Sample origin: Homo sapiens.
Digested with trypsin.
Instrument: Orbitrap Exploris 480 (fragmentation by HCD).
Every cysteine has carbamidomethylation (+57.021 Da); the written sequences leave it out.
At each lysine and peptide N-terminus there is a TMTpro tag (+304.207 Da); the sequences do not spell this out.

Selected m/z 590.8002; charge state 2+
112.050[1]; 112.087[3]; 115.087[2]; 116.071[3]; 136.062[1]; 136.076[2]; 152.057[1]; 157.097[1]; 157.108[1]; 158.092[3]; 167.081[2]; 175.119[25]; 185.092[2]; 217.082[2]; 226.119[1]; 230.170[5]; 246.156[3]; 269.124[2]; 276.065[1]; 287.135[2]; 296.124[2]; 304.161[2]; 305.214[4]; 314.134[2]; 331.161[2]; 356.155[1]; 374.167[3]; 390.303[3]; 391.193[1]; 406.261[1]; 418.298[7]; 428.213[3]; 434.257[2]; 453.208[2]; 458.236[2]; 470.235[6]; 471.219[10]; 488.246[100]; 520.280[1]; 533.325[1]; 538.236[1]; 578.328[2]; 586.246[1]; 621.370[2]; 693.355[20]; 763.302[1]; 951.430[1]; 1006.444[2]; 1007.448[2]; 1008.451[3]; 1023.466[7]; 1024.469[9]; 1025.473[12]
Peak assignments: y1 +R 175.119, y2 +E 304.161, y3 +S 391.193, y4 +P 488.246, y6 +CD 763.302, b1 +L 418.298, b2 +C 578.328, b3 +D 693.355, y1-H2O 157.108, y1-NH3 158.092, y2-NH3 287.135, y3-NH3 374.167, y4-H2O 470.235, y4-NH3 471.219, y5-NH3 586.246, a1 390.303, int PS-CO 157.097, int PS-H2O 167.081, int PS 185.092, int SE 217.082, int CD 276.065, int PSE-H2O 296.124, int PSE 314.134, immonium R-NH3 112.087, intact tag 305.214
Match: LCDPSER
Match probability: 99%
Modifications: only the fixed ones; Molecular formula: C42[13C]7H82N12[15N]2O17S; Theoretical neutral mass: 1179.5879 Da; Error: -1.7 ppm; Matched intensity: 73%; Measured neutral mass: 1179.586 Da; Order not shown by the fragments: none